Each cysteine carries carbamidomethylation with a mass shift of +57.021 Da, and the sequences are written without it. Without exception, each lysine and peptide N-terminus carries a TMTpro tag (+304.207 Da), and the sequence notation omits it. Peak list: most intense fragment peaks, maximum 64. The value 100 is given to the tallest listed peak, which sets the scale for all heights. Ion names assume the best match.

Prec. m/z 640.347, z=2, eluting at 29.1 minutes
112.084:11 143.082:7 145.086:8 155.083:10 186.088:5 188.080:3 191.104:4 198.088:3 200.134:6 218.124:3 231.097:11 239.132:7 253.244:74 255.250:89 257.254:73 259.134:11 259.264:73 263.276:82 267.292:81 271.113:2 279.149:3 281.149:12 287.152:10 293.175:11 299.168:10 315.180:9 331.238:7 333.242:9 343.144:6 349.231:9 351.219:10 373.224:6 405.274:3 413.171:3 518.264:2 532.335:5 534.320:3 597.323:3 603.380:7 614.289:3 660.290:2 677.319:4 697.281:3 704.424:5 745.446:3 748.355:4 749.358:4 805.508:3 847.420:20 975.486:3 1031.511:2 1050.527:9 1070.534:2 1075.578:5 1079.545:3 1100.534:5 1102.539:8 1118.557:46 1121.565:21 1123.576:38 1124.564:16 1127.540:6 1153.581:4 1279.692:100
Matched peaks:
1279.692  precursor
847.420  y8
603.380  b3
532.335  b2
704.424  b4
677.319  y6
748.355  y7
405.274  a1
660.290  y6-NH3
Sequence: QVATEQGSR
How sure: 45%
Observed mass: 1278.679 Da

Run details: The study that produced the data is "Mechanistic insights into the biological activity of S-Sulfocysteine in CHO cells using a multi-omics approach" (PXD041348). organism=Cricetulus griseus. Conditions of this sample: run type: fraction series; strain: CHO-K1 GS; material: cells; extract: tryptic peptides, high pH reversed-phase fraction; fraction: fraction 1. Enzyme: trypsin. What were the spectra measured on? timsTOF Pro.